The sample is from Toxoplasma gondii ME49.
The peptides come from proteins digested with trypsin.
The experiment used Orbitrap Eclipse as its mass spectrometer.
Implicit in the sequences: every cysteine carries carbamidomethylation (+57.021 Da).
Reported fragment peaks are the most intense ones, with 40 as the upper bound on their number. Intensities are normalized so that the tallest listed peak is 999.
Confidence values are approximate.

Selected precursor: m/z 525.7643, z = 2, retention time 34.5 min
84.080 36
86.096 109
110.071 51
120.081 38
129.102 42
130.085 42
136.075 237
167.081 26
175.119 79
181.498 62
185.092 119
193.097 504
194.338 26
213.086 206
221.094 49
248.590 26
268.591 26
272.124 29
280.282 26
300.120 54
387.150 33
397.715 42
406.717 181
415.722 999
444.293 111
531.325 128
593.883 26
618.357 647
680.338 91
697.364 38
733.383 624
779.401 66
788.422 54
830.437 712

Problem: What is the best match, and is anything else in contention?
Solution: GYPDSSGVLR - 0.99

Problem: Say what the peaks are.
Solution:
y8++ 415.72
y8 830.44
y6 618.36
y7 733.38
a2 193.10
immonium Y 136.08
internal PD 213.09
y8-H2O++ 406.72
y5 531.33
internal PD-CO 185.09
y4 444.29
immonium L/I 86.10
y1 175.12
internal PDS 300.12
b2 221.09
internal PDSS 387.15

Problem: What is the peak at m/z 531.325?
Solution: m/z 531.325: y5, the last 5 residues (SGVLR), charge 1+.